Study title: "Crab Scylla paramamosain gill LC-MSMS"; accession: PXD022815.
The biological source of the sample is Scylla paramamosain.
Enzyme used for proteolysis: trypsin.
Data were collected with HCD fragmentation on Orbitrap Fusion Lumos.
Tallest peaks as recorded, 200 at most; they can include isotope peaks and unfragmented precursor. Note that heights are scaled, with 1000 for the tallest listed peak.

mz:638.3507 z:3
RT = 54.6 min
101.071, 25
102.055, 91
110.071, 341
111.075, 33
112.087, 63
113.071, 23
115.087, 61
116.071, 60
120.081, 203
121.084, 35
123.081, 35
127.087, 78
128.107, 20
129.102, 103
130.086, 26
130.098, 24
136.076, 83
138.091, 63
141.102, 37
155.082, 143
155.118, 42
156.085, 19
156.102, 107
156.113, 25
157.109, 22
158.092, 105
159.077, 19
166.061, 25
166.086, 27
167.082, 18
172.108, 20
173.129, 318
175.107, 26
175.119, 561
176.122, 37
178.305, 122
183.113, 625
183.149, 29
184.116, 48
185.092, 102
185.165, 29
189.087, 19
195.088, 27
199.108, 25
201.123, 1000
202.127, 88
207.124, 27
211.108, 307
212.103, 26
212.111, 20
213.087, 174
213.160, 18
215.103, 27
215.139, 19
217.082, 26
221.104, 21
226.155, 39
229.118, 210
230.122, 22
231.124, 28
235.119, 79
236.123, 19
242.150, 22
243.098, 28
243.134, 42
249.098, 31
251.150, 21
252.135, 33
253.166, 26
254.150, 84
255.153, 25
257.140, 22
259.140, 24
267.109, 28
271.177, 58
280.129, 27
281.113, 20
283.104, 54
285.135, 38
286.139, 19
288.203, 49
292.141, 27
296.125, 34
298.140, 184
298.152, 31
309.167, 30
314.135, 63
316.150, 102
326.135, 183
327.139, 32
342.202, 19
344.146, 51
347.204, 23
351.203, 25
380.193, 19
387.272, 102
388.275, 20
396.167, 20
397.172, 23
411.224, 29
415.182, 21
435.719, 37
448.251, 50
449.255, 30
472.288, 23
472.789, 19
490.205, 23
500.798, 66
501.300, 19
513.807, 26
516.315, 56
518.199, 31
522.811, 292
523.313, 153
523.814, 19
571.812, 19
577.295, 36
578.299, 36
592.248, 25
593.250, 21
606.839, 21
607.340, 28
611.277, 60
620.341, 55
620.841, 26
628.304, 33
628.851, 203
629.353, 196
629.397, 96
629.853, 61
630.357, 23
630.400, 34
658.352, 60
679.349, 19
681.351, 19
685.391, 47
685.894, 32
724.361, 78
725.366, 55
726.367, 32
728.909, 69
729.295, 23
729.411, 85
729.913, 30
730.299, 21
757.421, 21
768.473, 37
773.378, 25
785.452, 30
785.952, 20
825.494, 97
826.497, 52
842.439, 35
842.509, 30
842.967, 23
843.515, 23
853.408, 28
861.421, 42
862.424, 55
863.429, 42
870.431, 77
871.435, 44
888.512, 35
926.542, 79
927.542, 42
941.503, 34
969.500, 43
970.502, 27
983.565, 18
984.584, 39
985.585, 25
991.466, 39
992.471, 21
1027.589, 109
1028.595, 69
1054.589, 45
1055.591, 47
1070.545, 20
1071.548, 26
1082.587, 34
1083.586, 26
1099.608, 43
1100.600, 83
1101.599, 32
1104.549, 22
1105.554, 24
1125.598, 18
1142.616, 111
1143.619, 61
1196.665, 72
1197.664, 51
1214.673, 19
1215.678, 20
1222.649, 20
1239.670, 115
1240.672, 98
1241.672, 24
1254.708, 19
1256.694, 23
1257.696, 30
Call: EVDISIPDTTGRLEVLR, probability 99%
Mods: none
Molecular formula: C82H141N23O29
Mass error: +1.9 ppm
Explained intensity: 51%
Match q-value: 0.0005
Protein's organism: Scylla paramamosain
Labelled peaks: 175.119 = y1, 288.203 = y2, 387.272 = y3, 516.315 = y4, 629.397 = y5, 472.288 = y8²⁺, 522.811 = y9²⁺, 1256.694 = y11, 628.851 = y11²⁺, 685.391 = y12²⁺, 728.909 = y13²⁺, 785.452 = y14²⁺, 842.967 = y15²⁺, 229.118 = b2, 344.146 = b3, 157.109 = y1-H2O, 158.092 = y1-NH3, 271.177 = y2-NH3, 768.473 = y6-NH3, 825.494 = y7-NH3, 926.542 = y8-NH3, 1027.589 = y9-NH3, 513.807 = y9-H2O²⁺, 1142.616 = y10-NH3, 571.812 = y10-NH3²⁺, 1239.670 = y11-NH3, 620.341 = y11-NH3²⁺, 211.108 = b2-H2O, 326.135 = b3-H2O, 102.055 = a1, 201.123 = a2, 316.150 = a3, 159.077 = internal TG, 185.092 = internal PD-CO, 185.165 = internal VL-CO, 189.087 = internal DT-CO, 213.087 = internal PD, 213.160 = internal VL, 215.103 = internal VD, 215.139 = internal LE-CO, 217.082 = internal DT, 243.134 = internal LE, 296.125 = internal PDT-H2O, 314.135 = internal PDT, 342.202 = internal LEV, 415.182 = internal PDTT, 628.304 = internal PDTTGR, 112.087 = Imm-R-NH3, 176.122 = y1+i, 202.127 = a2+i, 212.111 = b2-H2O+i, 230.122 = b2+i, 327.139 = b3-H2O+i, 388.275 = y3+i, 472.789 = y8²⁺+i, 523.313 = y9²⁺+i, 523.814 = y9²⁺+2i, 620.841 = y11-NH3²⁺+i, 629.353 = y11²⁺+i, 629.853 = y11²⁺+2i, 630.357 = y11²⁺+3i, 630.400 = y5+i, 685.894 = y12²⁺+i, 729.411 = y13²⁺+i, 729.913 = y13²⁺+2i, 785.952 = y14²⁺+i, 826.497 = y7-NH3+i, 927.542 = y8-NH3+i, 1028.595 = y9-NH3+i, 1143.619 = y10-NH3+i, 1240.672 = y11-NH3+i, 1241.672 = y11-NH3+2i, 1257.696 = y11+i